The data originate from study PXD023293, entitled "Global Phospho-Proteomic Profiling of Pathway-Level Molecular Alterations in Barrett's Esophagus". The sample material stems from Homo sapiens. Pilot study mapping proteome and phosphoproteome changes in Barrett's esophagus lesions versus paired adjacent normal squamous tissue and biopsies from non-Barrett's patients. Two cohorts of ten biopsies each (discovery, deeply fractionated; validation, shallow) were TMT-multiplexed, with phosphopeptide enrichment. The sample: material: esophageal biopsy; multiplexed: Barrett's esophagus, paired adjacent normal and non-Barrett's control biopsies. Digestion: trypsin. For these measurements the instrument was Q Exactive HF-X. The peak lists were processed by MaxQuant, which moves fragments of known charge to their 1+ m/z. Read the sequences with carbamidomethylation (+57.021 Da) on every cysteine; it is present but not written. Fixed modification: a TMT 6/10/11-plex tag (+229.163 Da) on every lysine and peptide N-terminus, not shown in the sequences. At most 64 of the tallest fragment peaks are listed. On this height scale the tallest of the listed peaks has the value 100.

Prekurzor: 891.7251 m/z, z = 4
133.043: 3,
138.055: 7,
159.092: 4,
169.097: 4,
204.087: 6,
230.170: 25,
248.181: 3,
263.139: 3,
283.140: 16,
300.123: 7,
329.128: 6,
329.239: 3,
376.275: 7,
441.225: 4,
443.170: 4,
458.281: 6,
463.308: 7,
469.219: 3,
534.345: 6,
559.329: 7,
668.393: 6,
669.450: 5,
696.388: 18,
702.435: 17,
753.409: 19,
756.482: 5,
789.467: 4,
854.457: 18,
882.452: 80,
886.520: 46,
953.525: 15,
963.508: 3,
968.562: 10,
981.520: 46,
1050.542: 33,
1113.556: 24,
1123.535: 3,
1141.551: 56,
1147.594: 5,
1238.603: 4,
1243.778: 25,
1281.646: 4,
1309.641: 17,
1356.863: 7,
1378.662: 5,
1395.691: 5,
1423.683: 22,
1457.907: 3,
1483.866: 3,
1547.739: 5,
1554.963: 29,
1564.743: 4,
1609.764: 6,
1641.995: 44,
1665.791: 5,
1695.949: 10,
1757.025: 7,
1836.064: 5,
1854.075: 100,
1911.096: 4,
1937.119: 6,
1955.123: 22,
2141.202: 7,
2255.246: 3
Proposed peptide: VETHGEVCPANWTPDSPTIKPSPAASK
ID confidence: 99%
Runners-up: none in contention
Modified residues: only the fixed ones
Formula: C149[13C]12H254N37[15N]3O48S
Monoisotopic mass: 3562.8699 Da
Precursor error: +0.4 ppm
Intensity explained: 87%
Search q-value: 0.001
From protein: Thioredoxin-dependent peroxide reductase, mitochondrial (PRDX3, P30048)
Location: 222-248
Species: Homo sapiens
Residues whose order the peaks leave open: P23-A24
Peaks accounted for:
133.043: 3 "imm C(cam)",
138.055: 7 "unknown",
159.092: 4 "imm W",
169.097: 4 "internal-PA",
204.087: 6 "unknown",
230.170: 25 "whole tag",
248.181: 3 "unknown",
263.139: 3 "unknown",
283.140: 16 "internal-PAN",
300.123: 7 "unknown",
329.128: 6 "internal-CPA",
329.239: 3 "b1",
376.275: 7 "y1",
441.225: 4 "unknown",
443.170: 4 "internal-CPAN",
458.281: 6 "b2",
463.308: 7 "y2",
469.219: 3 "internal-PANW",
534.345: 6 "y3",
559.329: 7 "b3",
668.393: 6 "a4",
669.450: 5 "internal-PTIK",
696.388: 18 "b4",
702.435: 17 "y5",
753.409: 19 "b5",
756.482: 5 "unknown",
789.467: 4 "y6",
854.457: 18 "a6",
882.452: 80 "b6",
886.520: 46 "y7",
953.525: 15 "a7",
963.508: 3 "b7-H2O",
968.562: 10 "unknown",
981.520: 46 "b7",
1050.542: 33 "unknown",
1113.556: 24 "a8",
1123.535: 3 "b8-H2O",
1141.551: 56 "b8",
1147.594: 5 "unknown",
1238.603: 4 "b9",
1243.778: 25 "y8",
1281.646: 4 "a10",
1309.641: 17 "b10",
1356.863: 7 "y9",
1378.662: 5 "unknown",
1395.691: 5 "a11",
1423.683: 22 "b11",
1457.907: 3 "y10",
1483.866: 3 "unknown",
1547.739: 5 "unknown",
1554.963: 29 "y11",
1564.743: 4 "unknown",
1609.764: 6 "b12",
1641.995: 44 "y12",
1665.791: 5 "unknown",
1695.949: 10 "unknown",
1757.025: 7 "y13",
1836.064: 5 "y14-H2O",
1854.075: 100 "y14",
1911.096: 4 "unknown",
1937.119: 6 "y15-H2O",
1955.123: 22 "y15",
2141.202: 7 "y16",
2255.246: 3 "y17"